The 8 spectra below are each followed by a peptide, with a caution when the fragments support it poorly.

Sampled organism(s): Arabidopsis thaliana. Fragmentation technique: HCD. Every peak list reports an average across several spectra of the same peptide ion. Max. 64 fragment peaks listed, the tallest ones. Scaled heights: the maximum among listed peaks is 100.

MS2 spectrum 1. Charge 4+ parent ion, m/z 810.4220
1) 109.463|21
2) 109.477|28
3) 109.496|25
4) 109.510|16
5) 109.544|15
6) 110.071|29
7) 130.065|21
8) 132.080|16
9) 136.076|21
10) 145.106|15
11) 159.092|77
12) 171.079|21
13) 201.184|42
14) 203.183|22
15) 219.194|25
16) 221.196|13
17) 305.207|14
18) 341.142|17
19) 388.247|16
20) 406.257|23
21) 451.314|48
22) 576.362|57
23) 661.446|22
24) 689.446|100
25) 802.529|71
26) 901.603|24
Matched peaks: y1 +K[iTRAQ8plex] at 451.314, b1 +[iTRAQ8plex]-T at 406.257, b3 +IG at 576.362, b4 +L at 689.446, b5 +I at 802.529, b6 +V at 901.603, a4 at 661.446, internal PDQ at 341.142, imm. H at 110.071, imm. Y at 136.076, imm. W at 159.092, cleaved tag at 305.207
Ranked matches: {"[iTRAQ8plex]-TIGLIVLDGWGESDPDQYNC[Carbamidomethyl]IHK[iTRAQ8plex]": 0.90}
Bonds covered: 6 of 22

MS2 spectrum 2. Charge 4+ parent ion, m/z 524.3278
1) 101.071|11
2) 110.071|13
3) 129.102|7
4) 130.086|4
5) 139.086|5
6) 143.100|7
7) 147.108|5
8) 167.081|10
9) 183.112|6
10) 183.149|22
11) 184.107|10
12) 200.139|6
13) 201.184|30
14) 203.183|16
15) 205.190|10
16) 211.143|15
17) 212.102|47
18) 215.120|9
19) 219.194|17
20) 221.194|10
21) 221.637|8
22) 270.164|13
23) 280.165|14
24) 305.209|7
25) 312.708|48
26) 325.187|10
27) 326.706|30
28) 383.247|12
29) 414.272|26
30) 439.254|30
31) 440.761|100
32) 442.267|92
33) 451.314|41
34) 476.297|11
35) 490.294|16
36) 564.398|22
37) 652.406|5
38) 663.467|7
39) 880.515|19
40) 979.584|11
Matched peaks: y1 +K[iTRAQ8plex] at 451.314, y2 +I at 564.398, y3 +V at 663.467, b1 +[iTRAQ8plex]-H at 442.267, b1++ at 221.637, b2++ +P at 270.164, b3 +L at 652.406, b3++ at 326.706, b4++ +I at 383.247, b5 +D at 880.515, b5++ at 440.761, b6 +V at 979.584, b6++ at 490.294, a1 at 414.272, internal PL-CO at 183.149, internal PN-CO at 184.107, internal PL at 211.143, internal PN at 212.102, internal PNL at 325.187, internal PLID at 439.254, imm. Q at 101.071, imm. H at 110.071, cleaved tag at 305.209
Ranked matches: {"[iTRAQ8plex]-HPLIDVPNLQVIK[iTRAQ8plex]": 0.99}
Bonds covered: 9 of 12

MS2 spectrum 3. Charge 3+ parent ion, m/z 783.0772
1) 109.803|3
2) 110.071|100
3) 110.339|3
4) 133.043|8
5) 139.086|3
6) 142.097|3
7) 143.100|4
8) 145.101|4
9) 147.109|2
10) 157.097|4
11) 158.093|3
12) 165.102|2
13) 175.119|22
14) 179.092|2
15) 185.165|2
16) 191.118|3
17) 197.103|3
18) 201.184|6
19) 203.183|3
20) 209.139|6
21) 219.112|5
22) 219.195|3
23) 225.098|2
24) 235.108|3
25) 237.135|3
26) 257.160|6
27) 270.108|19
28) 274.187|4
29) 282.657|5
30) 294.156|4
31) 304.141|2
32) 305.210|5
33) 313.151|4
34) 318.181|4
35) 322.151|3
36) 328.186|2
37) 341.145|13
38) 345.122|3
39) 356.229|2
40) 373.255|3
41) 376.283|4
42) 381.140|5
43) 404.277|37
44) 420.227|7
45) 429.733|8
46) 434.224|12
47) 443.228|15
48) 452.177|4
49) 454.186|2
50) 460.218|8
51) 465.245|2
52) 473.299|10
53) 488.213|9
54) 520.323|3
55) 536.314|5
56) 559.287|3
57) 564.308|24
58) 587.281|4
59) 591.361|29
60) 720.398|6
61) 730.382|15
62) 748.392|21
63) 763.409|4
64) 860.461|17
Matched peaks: y1 +R at 175.119, y2 +V at 274.187, y3 +V at 373.255, y4 +F at 520.323, y5 +A at 591.361, y7 +GD at 763.409, y8 +P at 860.461, b1 +[iTRAQ8plex]-V at 404.277, b2 +C[Carbamidomethyl] at 564.308, b4 +PS at 748.392, b5++ +H at 443.228, y1-NH3 at 158.093, y2-NH3 at 257.160, y3-NH3 at 356.229, y10-H2O++ at 559.287, b4-H2O at 730.382, b5-H2O++ at 434.224, a1 at 376.283, a2 at 536.314, a4 at 720.398, internal AF-CO at 191.118, internal SH-CO at 197.103, internal HV-CO at 209.139, internal AF at 219.112, internal SH at 225.098, internal HV at 237.135, internal PGD at 270.108, internal PSH-H2O at 304.141, internal AFV at 318.181, internal PSH at 322.151, internal VLD at 328.186, internal PGDA at 341.145, internal C[Carbamidomethyl]PS at 345.122, internal HVLD at 465.245, internal DFQP at 488.213, internal PGDAFV at 587.281, imm. H at 110.071, imm. C(cam) at 133.043, cleaved tag at 305.210
Ranked matches: {"[iTRAQ8plex]-VC[Carbamidomethyl]PSHVLDFQPGDAFVVR": 0.99}
Bonds covered: 11 of 17

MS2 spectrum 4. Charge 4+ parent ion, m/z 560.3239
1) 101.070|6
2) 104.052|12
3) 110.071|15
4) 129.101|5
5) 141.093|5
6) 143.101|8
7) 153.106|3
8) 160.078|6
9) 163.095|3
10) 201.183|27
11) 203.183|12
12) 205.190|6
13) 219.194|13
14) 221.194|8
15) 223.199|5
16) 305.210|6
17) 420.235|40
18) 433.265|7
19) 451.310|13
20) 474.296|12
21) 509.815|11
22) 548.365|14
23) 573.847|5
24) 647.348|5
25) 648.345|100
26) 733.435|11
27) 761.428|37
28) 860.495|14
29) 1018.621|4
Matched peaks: y1 +K[iTRAQ8plex] at 451.310, y2 +P at 548.365, y6++ at 474.296, y7 +A at 1018.621, y7++ at 509.815, y8++ +Q at 573.847, b1 +[iTRAQ8plex]-D at 420.235, b3 +ID at 648.345, b4 +L at 761.428, b5 +V at 860.495, a4 at 733.435, imm. Q at 101.070, imm. M at 104.052, cleaved tag at 305.210
Ranked matches: {"[iTRAQ8plex]-DIDLVMTQAGVSRPK[iTRAQ8plex]": 0.99}
Bonds covered: 9 of 14

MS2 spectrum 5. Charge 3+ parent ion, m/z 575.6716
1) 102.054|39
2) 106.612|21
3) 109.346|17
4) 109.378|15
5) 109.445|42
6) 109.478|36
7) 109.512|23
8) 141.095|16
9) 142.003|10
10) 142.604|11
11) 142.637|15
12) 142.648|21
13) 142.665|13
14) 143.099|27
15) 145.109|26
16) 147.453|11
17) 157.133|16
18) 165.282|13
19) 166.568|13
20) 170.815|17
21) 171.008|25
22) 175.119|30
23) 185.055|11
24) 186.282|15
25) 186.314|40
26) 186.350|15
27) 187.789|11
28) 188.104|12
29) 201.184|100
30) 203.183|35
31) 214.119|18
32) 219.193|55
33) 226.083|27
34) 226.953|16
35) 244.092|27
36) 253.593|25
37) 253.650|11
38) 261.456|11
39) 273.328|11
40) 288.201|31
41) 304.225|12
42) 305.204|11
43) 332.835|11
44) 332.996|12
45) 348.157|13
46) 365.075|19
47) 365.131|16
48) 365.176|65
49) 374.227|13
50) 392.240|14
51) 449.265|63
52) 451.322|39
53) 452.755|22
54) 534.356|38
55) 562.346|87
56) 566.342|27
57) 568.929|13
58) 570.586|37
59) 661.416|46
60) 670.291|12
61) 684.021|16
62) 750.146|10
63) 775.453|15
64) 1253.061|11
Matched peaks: y1 +K[iTRAQ8plex] at 451.322, y2 +D at 566.342, b1 +[iTRAQ8plex]-S at 392.240, b2 +G at 449.265, b3 +L at 562.346, b4 +V at 661.416, b5 +N at 775.453, a3 at 534.356, imm. E at 102.054
Ranked matches: {"[iTRAQ8plex]-SGLVNEAAIDK[iTRAQ8plex]": 0.99}
Bonds covered: 7 of 10

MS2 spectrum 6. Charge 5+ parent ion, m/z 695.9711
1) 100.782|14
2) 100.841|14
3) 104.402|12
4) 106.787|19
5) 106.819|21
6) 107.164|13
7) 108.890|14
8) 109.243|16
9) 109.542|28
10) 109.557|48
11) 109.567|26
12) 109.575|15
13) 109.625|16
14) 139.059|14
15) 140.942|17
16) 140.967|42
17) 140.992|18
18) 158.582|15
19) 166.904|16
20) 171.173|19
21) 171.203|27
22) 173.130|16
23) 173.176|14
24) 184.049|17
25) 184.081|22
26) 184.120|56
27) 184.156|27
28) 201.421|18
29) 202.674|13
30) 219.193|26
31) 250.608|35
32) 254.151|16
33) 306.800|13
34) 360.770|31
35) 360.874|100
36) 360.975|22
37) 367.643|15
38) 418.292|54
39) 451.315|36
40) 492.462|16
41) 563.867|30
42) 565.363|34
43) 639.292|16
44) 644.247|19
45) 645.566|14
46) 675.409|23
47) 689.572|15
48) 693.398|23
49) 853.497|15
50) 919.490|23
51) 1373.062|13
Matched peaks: y1 +K[iTRAQ8plex] at 451.315, y2 +N at 565.363, y10++ at 675.409, b1 +[iTRAQ8plex]-L at 418.292, b4 +STS at 693.398, b6 +PE at 919.490
Ranked matches: {"[iTRAQ8plex]-LSTSPEENTEVEAFNSSLASLITSVNK[iTRAQ8plex]": 0.60}

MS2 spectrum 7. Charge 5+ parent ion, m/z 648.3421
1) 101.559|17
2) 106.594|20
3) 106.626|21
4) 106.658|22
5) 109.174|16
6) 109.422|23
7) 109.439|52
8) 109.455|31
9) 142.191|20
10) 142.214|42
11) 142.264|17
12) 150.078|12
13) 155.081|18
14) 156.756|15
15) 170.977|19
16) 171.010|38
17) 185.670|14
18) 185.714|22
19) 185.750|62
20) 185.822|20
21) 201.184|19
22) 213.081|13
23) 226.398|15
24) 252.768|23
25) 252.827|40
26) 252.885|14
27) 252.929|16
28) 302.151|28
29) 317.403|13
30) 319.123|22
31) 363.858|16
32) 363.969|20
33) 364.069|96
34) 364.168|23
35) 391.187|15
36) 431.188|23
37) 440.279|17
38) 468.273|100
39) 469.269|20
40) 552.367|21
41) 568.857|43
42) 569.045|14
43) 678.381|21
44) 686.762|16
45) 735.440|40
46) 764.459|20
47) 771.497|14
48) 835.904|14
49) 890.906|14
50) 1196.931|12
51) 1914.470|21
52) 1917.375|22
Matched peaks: y2 +TK[iTRAQ8plex] at 552.367, y4 +PD at 764.459, b1 +[iTRAQ8plex]-Y at 468.273, b4 +PIG at 735.440, a1 at 440.279, b1 iso1 at 469.269
Ranked matches: {"[iTRAQ8plex]-YPIGVASEGDITELPGFEFFPDTK[iTRAQ8plex]": 0.60}

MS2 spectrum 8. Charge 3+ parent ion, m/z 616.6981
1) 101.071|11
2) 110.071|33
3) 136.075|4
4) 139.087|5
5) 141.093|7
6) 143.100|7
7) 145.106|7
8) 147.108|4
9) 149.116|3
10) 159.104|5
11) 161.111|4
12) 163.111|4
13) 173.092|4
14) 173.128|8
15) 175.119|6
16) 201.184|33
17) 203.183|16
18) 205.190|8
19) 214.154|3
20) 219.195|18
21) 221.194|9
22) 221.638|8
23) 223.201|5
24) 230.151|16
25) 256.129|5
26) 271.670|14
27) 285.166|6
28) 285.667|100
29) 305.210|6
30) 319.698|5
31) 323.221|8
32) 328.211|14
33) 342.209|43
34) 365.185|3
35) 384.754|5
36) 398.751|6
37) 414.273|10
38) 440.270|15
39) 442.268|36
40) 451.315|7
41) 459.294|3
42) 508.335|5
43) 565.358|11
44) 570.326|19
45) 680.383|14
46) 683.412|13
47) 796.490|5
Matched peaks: y1 +K[iTRAQ8plex] at 451.315, y2 +G at 508.335, y3 +G at 565.358, y4 +N[Deamidated] at 680.383, b1 +[iTRAQ8plex]-H at 442.268, b1++ at 221.638, b2 +Q at 570.326, b2++ at 285.667, b3 +L at 683.412, b3++ at 342.209, b4 +I at 796.490, b4++ at 398.751, b5-H2O++ at 440.270, a1 at 414.273, internal TA at 173.092, imm. Q at 101.071, imm. H at 110.071, cleaved tag at 305.210
Ranked matches: {"[iTRAQ8plex]-HQLITATVN[Deamidated]GGK[iTRAQ8plex]": 0.99}
Bonds covered: 8 of 11